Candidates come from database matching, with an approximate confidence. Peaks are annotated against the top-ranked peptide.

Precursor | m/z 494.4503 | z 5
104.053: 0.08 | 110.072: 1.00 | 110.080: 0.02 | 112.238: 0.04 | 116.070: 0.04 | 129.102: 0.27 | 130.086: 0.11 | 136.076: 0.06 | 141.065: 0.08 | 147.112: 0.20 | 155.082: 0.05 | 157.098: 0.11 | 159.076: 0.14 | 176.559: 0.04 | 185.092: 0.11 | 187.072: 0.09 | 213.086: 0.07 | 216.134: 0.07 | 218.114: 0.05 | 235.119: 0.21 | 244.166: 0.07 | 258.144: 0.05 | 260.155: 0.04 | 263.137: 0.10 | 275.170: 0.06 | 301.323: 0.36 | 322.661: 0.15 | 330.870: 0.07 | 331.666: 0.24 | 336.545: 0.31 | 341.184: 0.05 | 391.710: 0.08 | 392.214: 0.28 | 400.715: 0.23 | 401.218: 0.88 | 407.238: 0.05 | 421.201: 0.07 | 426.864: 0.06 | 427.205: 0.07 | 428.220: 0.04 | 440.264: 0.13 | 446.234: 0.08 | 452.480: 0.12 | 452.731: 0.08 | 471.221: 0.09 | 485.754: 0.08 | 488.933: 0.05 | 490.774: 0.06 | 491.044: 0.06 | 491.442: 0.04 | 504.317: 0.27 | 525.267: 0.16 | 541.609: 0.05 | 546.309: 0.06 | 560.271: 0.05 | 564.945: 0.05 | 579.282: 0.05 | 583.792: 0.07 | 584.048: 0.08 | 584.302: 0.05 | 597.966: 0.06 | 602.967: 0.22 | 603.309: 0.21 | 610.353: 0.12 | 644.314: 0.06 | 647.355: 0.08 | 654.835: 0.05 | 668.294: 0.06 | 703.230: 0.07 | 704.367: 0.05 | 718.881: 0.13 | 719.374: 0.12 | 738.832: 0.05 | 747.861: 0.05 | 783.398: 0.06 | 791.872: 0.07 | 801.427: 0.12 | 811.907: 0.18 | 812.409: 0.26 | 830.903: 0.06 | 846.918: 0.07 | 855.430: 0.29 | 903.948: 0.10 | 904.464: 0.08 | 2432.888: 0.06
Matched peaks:
147.112 y1 +K
275.170 y2 +Q
504.317 y8^2
336.545 y8^3
610.353 y10^2 +PD
407.238 y10^3
718.881 y12^2 +CN
783.398 y13^2 +E
811.907 y14^2 +G
541.609 y14^3
855.430 y15^2 +S
903.948 y16^2 +P
602.967 y16^3
235.119 b2 +HP
331.666 b6^2
129.102 y1-H2O
130.086 y1-NH3
258.144 y2-NH3
846.918 y15-NH3^2
644.314 b6-H2O
322.661 b6-H2O^2
491.044 precursor-NH3^5
341.184 int. KPD
525.267 int. PSKPD
110.072 H immonium
812.409 y14^2 M+1
Interpretation: HPSKPDPSGECNPDLRLRGHQK
Assignment confidence: 90%
Mods: none
Formula: C103H166N36O33S
Monoisotopic mass: 2467.2139 Da
Error: +0.5 ppm
Backbone bonds with an ion: 10 of 21
Protein match: Histone-binding protein RBBP4 (Rbbp4, Q60972)
Organism: Mus musculus
Precursor neutral mass: 2467.215 Da
Order not fixed by the main ion series: H1-P2, S3-D6, C11-N12, P13-D14, L15-H20

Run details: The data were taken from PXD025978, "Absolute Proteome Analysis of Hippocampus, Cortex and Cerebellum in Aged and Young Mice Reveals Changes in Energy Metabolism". The sample originates from Mus musculus. Enzyme: trypsin. MS/MS on Q Exactive HF, fragmentation by HCD.